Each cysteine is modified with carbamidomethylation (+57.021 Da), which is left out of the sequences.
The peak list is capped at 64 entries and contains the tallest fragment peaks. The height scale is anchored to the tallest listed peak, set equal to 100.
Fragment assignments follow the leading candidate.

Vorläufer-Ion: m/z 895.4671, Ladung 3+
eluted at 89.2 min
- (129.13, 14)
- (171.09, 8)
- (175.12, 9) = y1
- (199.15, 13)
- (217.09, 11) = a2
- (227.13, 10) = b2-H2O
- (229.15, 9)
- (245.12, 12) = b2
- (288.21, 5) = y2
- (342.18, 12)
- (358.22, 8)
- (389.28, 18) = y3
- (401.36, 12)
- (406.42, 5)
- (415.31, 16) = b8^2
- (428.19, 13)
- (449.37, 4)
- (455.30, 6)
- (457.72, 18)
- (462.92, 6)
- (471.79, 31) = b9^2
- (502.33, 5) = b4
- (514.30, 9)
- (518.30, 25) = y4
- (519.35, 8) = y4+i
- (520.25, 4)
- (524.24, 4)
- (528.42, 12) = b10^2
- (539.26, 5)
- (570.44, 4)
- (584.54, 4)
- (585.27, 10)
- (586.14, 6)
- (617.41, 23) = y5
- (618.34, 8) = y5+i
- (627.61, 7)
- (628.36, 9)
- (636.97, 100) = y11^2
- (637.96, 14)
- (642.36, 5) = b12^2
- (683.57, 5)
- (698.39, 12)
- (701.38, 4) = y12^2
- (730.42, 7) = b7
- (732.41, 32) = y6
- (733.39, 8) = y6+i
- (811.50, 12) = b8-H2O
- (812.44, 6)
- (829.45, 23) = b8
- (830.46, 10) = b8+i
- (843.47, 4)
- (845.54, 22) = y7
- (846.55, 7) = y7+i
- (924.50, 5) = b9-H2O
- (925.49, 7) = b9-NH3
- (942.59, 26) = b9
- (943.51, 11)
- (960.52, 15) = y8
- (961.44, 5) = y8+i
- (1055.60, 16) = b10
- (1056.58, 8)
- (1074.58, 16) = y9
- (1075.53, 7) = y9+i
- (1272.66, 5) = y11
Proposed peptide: MLKEGGNVLLLDEPTNDLDVETLR - 99%
Mods: none | Formula: C115H194N30O41S | Monoisotopic mass: 2683.3738 Da | Intensity explained: 68% | Bonds covered: 17 of 23 | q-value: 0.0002 | Protein: Energy-dependent translational throttle protein EttA (ettA, A0A147J373)

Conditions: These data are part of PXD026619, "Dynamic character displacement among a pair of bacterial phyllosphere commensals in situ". Organisms in this study: Rhizobium sp. Leaf68 and Sphingomonas sp. Leaf257. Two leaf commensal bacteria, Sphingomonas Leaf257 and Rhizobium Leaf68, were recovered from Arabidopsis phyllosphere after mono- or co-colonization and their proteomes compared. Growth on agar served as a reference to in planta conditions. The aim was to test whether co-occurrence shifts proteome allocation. The protein sample was treated with trypsin for digestion. Instrument: Orbitrap Fusion, HCD. Fragment masses are of low resolution, good to about 0.5 m/z.